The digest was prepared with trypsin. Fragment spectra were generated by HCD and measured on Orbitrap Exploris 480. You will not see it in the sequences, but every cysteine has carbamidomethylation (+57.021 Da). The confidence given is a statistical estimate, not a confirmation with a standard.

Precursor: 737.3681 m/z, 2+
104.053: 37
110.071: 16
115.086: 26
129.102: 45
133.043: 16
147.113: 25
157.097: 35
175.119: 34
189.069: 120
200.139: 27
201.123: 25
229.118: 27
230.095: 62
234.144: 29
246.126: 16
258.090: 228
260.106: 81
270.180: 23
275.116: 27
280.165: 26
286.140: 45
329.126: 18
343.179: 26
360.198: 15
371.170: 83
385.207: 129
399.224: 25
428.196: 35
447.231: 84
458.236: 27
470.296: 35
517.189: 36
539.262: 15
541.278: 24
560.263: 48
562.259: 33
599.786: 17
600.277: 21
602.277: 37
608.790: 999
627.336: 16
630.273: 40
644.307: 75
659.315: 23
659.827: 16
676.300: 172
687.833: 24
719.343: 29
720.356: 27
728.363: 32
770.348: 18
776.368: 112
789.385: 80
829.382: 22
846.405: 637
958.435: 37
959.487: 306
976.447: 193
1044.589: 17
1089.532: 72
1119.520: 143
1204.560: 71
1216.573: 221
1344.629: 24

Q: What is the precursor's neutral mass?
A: From (m/z − 1.00728) × 2 we get 1472.722 Da.

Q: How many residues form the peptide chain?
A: Its length is 14 residues.

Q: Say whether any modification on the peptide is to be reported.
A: No, none to report.

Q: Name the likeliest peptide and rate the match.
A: VGLDIEAGNFSHSK
ID confidence: near certain, 99%
Could also be: n/a

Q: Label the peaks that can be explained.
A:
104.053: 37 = unassigned
110.071: 16 = immonium H
115.086: 26 = unassigned
129.102: 45 = a2
133.043: 16 = unassigned
147.113: 25 = y1
157.097: 35 = b2
175.119: 34 = unassigned
189.069: 120 = unassigned
200.139: 27 = unassigned
201.123: 25 = unassigned
229.118: 27 = unassigned
230.095: 62 = unassigned
234.144: 29 = y2
246.126: 16 = unassigned
258.090: 228 = unassigned
260.106: 81 = unassigned
270.180: 23 = b3
275.116: 27 = unassigned
280.165: 26 = unassigned
286.140: 45 = unassigned
329.126: 18 = unassigned
343.179: 26 = unassigned
360.198: 15 = unassigned
371.170: 83 = unassigned
385.207: 129 = b4
399.224: 25 = unassigned
428.196: 35 = unassigned
447.231: 84 = unassigned
458.236: 27 = y4
470.296: 35 = unassigned
517.189: 36 = unassigned
539.262: 15 = unassigned
541.278: 24 = unassigned
560.263: 48 = unassigned
562.259: 33 = unassigned
599.786: 17 = unassigned
600.277: 21 = unassigned
602.277: 37 = unassigned
608.790: 999 = unassigned
627.336: 16 = b6
630.273: 40 = unassigned
644.307: 75 = unassigned
659.315: 23 = unassigned
659.827: 16 = unassigned
676.300: 172 = unassigned
687.833: 24 = y13^2
719.343: 29 = y6
720.356: 27 = unassigned
728.363: 32 = parent-H2O^2
770.348: 18 = unassigned
776.368: 112 = y7
789.385: 80 = unassigned
829.382: 22 = unassigned
846.405: 637 = unassigned
958.435: 37 = y9-H2O
959.487: 306 = unassigned
976.447: 193 = y9
1044.589: 17 = unassigned
1089.532: 72 = y10
1119.520: 143 = unassigned
1204.560: 71 = y11
1216.573: 221 = unassigned
1344.629: 24 = unassigned
Likely interfering peptide: MGAPCIGINDSGGAR [z=2] - 175.119 is y1 | 189.069 is b2 | 260.106 is b3 | 360.198 is y4 | 447.231 is y5 | 517.189 is b5 | 562.259 is y6 | 630.273 is b6 | 676.300 is y7 | 789.385 is y8 | 846.405 is y9 | 959.487 is y10 | 1119.520 is y11 | 1216.573 is y12 | 1344.629 is y14